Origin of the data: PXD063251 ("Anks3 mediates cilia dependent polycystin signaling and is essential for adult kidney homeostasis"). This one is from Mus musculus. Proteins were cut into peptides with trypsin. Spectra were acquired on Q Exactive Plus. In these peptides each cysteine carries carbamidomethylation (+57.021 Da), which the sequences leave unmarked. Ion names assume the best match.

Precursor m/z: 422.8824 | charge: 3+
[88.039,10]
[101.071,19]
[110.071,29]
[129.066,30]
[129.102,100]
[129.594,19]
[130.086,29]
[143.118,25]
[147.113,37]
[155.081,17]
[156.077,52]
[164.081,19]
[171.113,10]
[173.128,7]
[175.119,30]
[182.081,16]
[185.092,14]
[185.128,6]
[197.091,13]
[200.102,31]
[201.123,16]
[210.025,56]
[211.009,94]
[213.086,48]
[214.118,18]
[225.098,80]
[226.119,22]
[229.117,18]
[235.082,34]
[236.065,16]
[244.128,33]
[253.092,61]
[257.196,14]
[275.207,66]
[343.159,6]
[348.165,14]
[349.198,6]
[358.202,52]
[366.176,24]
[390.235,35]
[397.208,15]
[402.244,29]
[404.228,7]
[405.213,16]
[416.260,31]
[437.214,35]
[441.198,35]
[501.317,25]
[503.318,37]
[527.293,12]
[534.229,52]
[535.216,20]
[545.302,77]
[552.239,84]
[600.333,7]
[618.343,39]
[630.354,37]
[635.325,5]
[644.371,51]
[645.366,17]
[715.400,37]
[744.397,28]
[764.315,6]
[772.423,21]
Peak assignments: 147.113 (y1 +K) | 275.207 (y2 +K) | 390.235 (y3 +D) | 503.318 (y4 +I) | 618.343 (y5 +D) | 715.400 (y6 +P) | 358.202 (y6(2+)) | 253.092 (b2 +N[+0.9840]H) | 366.176 (b3 +I) | 437.214 (b4 +A) | 552.239 (b5 +D) | 764.315 (b7 +PD) | 129.102 (y1-18) | 130.086 (y1-17) | 257.196 (y2-18) | 129.594 (y2-17(2+)) | 600.333 (y5-18) | 349.198 (y6-18(2+)) | 235.082 (b2-18) | 236.065 (b2-17) | 348.165 (b3-18) | 534.229 (b5-18) | 535.216 (b5-17) | 88.039 (a1) | 225.098 (a2) | 185.092 (int DP-28) | 185.128 (int IA) | 201.123 (int DI-28) | 213.086 (int DP) | 229.117 (int DI) | 244.128 (int DK) | 397.208 (int IADP) | 441.198 (int DPDI) | 110.071 (imm(H))
Candidate sequences: {"N[+0.9840]HIADPDIDKK": "99%"}
Share of listed intensity explained: 58%
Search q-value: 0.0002
Taxon: Mus musculus
Neutral mass: 1265.625 Da